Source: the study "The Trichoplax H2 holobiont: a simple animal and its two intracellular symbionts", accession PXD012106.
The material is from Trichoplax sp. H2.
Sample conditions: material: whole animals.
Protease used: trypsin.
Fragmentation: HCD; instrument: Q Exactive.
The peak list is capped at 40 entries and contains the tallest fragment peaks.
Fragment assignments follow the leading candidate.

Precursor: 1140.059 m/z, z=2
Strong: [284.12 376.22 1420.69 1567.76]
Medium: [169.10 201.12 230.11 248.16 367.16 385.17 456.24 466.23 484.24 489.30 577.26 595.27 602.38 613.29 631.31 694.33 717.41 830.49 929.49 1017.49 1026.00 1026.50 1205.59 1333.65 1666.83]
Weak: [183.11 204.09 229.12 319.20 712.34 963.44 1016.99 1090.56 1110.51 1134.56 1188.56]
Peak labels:
ion	m/z
y2	248.16
y3	319.20
y4	376.22
y5	489.30
y6	602.38
y7	717.41
y8	830.49
y10	1090.56
y11	1205.59
y12	1333.65
y13	1420.69
y14	1567.76
y15	1666.83
y19 2+	1026.00
b2	229.12
b6	613.29
b7	712.34
y11-NH3	1188.56
y19-H2O 2+	1016.99
y19-NH3 2+	1017.49
b6-H2O	595.27
b7-H2O	694.33
a2	201.12
internal PA	169.10
internal GAT	230.11
internal PAD	284.12
internal PADT	385.17
internal PADTV	484.24
internal PADTVF	631.31
y19 2+ iso1	1026.50
Top hit: EVPADTVFSQDEMIDIIGATK
Chance of being right: 99%
Mods: none
Molecular formula: C99H159N23O36S
Calculated monoisotopic mass: 2278.1039 Da
Bonds covered: 14 of 20
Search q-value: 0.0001
From protein: 60S ribosomal protein L3 (TRIADDRAFT_63703, B3RMI6)
Residues: 210-230
Residues the ladder does not order: E1-V2, P3-T6, E12-M13, T20-K21